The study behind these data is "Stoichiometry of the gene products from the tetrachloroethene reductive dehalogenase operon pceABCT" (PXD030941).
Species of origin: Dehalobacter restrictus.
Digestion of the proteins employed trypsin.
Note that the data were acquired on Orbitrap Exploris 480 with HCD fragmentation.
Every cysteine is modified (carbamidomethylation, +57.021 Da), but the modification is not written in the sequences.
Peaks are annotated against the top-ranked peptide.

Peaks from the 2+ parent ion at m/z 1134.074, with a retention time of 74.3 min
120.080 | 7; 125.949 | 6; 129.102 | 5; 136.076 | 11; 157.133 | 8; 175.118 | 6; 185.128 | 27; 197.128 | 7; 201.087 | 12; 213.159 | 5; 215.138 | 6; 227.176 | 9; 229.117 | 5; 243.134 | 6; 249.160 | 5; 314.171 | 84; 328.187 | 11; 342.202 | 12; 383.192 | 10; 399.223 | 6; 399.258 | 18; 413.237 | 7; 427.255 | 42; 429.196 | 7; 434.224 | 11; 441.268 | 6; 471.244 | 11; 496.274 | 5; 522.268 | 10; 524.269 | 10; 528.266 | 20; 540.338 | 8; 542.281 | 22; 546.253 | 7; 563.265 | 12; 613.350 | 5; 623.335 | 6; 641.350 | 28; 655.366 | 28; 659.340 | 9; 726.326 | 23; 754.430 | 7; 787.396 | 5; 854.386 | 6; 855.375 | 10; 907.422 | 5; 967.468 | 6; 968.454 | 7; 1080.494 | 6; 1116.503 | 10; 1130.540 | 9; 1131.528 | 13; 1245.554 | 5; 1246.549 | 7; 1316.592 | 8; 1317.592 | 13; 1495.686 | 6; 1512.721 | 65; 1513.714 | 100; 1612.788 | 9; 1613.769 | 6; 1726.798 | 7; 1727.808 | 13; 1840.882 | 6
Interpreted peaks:
ion	m/z
y4	434.224
y5 +E	563.265
y6 +Y	726.326
y7 +Q(deam)	855.375
y8 +L	968.454
y9 +Y	1131.528
y10 +D	1246.549
y11 +A	1317.592
y13 +PV	1513.714
y14 +V	1612.788
y15 +D	1727.808
y16 +L	1840.882
b2 +IA	185.128
b3 +E	314.171
b4 +I	427.255
b5 +L	540.338
b6 +D	655.366
b7 +V	754.430
y1-H2O	129.102
y13-H2O	1495.686
a2	157.133
a4	399.258
internal VP	197.128
internal AE	201.087
internal EI-CO	215.138
internal IL	227.176
internal LD	229.117
internal EI	243.134
internal LDV	328.187
internal ILD	342.202
internal PVAD	383.192
internal ILDV	441.268
internal EILD	471.244
internal PVADY	546.253
internal PVADYL	659.340
imm. Y	136.076
Match: IAEILDVPVADYLQ(deam)YETGEK 95%
Formula: C103H159N21O36; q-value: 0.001; From protein: Cupin domain-containing protein (GQ588_09190, A0A857DK86); Location: 26-45; Order not shown by the fragments: I1-A2, P8-V9, T17-K20